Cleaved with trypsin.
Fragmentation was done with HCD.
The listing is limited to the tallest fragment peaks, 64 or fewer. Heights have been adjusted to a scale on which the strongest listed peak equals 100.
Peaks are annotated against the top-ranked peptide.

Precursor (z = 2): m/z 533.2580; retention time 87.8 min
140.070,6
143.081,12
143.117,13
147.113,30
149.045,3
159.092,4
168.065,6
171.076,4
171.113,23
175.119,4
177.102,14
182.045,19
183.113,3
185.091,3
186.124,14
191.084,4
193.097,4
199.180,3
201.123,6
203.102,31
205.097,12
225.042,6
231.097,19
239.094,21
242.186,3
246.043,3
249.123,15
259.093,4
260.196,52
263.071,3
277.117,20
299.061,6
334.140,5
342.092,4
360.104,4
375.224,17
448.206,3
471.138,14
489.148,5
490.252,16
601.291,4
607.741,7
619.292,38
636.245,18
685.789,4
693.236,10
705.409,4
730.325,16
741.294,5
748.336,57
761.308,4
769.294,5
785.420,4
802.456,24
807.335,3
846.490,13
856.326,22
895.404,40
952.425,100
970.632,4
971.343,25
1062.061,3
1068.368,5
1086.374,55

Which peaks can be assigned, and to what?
{"y8": 952.425, "y6": 748.336, "y2": 260.196, "y7": 895.404, "y5": 619.292, "y1": 147.113, "b2": 171.113, "FE internal": 277.117, "EE-28 internal": 231.097, "y3": 375.224, "y4": 490.252, "y6-18": 730.325, "FE-28 internal": 249.123, "GF-28 internal": 177.102, "a2": 143.117, "GF internal": 205.097, "EEDD internal": 489.148, "GFE internal": 334.140, "EDD internal": 360.104, "EE internal": 259.093, "EDD-18 internal": 342.092, "y7(2+)": 448.206, "y2-18": 242.186}

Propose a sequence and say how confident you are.
LGFEEDDLK
Confidence in the match: confident

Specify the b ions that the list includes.
b2.